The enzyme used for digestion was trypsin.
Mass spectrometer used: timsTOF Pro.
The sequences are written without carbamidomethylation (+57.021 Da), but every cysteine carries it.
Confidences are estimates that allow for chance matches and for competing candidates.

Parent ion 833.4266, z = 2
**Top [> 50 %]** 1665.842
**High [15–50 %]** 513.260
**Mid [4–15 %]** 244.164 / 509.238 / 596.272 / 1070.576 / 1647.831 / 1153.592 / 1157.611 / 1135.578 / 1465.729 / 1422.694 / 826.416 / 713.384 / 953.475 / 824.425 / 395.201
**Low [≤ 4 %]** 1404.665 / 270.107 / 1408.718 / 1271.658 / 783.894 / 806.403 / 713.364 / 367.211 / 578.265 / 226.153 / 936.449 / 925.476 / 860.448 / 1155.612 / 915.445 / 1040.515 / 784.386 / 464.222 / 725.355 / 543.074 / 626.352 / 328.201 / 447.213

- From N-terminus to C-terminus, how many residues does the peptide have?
  Peptide length = 16 residues.

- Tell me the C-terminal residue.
  K = lysine.

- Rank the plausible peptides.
  VTGHNSPLFSLPGDPK (prob. 99%)

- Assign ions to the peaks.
  226.15: y2-H2O | 244.16: y2 | 270.11: internal-PGD | 395.20: b4 | 509.24: b5 | 513.26: y5 | 578.27: b6-H2O | 596.27: b6 | 626.35: y6 | 713.38: y7 | 783.89: y15^2 | 806.40: b8 | 824.43: p-H2O^2 | 860.45: y8 | 925.48: a9 | 936.45: b9-NH3 | 953.48: b9 | 1040.52: b10 | 1070.58: y10 | 1135.58: b11-H2O | 1153.59: b11 | 1157.61: y11 | 1271.66: y12 | 1404.67: b14-H2O | 1408.72: y13 | 1422.69: b14 | 1465.73: y14 | 1665.84: p

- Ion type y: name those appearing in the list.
  y2, y5, y6, y7, y8, y10, y11, y12, y13, y14 and y15.

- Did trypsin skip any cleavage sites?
  Zero.

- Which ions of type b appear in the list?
  b4, b5, b6, b8, b9, b10, b11 and b14.

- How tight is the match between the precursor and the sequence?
  The deviation from the calculated m/z of 833.4334 is -8.1 ppm.